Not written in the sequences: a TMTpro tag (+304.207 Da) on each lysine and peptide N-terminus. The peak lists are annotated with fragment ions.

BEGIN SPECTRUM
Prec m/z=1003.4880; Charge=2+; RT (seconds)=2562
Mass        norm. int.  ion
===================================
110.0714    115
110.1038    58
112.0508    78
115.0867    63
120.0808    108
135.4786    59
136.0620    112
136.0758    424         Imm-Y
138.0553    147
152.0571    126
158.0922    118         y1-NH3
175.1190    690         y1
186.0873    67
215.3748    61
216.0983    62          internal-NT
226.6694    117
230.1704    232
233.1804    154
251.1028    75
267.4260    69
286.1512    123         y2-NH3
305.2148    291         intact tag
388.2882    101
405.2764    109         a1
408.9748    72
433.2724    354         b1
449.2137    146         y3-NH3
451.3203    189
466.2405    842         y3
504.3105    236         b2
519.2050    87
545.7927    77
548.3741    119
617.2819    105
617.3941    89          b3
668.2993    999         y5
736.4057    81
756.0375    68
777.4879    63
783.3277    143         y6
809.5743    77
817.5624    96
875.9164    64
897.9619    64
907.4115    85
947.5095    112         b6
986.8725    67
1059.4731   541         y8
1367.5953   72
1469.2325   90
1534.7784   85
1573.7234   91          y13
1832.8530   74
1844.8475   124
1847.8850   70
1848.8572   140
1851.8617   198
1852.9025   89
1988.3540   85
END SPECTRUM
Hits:
- QALNTDYLDSDYQR - almost certain
Mods: only the fixed ones
Calculated mass: 2004.9713 Da
Explained intensity: 57%
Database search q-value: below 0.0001
Observed mass: 2004.961 Da

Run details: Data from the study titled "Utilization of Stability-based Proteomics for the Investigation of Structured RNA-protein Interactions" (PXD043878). Source species: Homo sapiens. Conditions of this sample: strain: LNCaP; material: nuclear lysate. The protease here was trypsin. Instrument: Orbitrap Exploris 480 (fragmentation by HCD).